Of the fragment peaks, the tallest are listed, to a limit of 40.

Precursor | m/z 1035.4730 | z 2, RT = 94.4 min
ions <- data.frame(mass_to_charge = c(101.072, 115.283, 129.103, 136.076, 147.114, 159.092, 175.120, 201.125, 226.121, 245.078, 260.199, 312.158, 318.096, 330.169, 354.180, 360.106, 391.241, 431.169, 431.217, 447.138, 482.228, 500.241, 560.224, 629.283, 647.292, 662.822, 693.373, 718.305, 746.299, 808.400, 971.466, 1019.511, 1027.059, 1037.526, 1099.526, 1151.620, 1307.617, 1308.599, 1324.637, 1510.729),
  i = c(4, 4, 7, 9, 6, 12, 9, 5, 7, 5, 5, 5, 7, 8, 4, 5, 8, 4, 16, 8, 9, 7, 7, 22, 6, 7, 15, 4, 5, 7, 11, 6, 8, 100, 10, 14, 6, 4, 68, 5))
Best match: LSDDEWPQQYDYQNIR [very high]
Chemical formula: C91H128N24O32
Calculated monoisotopic mass: 2068.9126 Da
Share of listed intensity explained: 45%
Bonds covered: 8 of 15
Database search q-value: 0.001
Peptide ends: one end was not made by the enzyme
Assignments: 1324.637 -> y10; 693.373 -> y5; 159.092 -> imm W; 971.466 -> y7; 1099.526 -> y8; 136.076 -> imm Y; 175.120 -> y1; 447.138 -> SDDE internal; 662.822 -> y10++; 318.096 -> SDD internal; 808.400 -> y6; 560.224 -> b5; 1307.617 -> y10-NH3; 1510.729 -> y11; 201.125 -> b2; 746.299 -> b6; 360.106 -> DDE internal; 101.072 -> imm Q; 718.305 -> a6; 354.180 -> PQQ internal

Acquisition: This one is from Candida albicans. Experimental condition: material: isolated mitochondria; extract: FASP trypsin digest. The proteins had been digested by trypsin. The peptide ions were fragmented by HCD; the mass spectrometer was LTQ Orbitrap Elite.